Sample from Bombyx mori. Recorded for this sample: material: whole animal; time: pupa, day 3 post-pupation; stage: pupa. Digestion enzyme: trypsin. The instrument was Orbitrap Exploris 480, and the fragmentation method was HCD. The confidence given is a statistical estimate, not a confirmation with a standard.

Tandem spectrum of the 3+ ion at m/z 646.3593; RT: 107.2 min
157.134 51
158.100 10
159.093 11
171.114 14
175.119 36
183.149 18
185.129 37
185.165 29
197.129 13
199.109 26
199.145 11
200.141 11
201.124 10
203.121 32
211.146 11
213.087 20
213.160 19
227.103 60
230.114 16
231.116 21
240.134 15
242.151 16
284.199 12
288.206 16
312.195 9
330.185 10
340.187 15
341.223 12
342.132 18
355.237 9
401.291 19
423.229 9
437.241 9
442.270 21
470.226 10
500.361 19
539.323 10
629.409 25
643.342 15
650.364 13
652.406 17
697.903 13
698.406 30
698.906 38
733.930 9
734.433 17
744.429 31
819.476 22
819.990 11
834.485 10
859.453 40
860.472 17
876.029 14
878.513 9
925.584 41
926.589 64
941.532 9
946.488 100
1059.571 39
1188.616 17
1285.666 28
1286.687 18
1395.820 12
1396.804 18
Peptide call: LVQTPIPEISDDEVLLR, 99%
Molecular formula: C86H145N21O29; Theoretical neutral mass: 1936.0517 Da; Precursor error: +2.2 ppm; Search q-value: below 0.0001; Measured neutral mass: 1936.056 Da; Stretches of unproven order: L1-V2
Matched peaks:
* 175.12 = y1
* 185.17 = a2
* 213.16 = b2
* 288.21 = y2
* 312.20 = TPI internal
* 340.19 = IPE internal
* 341.22 = b3
* 401.29 = y3
* 437.24 = PIPE internal
* 442.27 = b4
* 500.36 = y4
* 539.32 = b5
* 629.41 = y5
* 643.34 = y11++
* 652.41 = b6
* 744.43 = y6
* 859.45 = y7
* 878.51 = b8
* 946.49 = y8
* 1059.57 = y9
* 1188.62 = y10
* 1285.67 = y11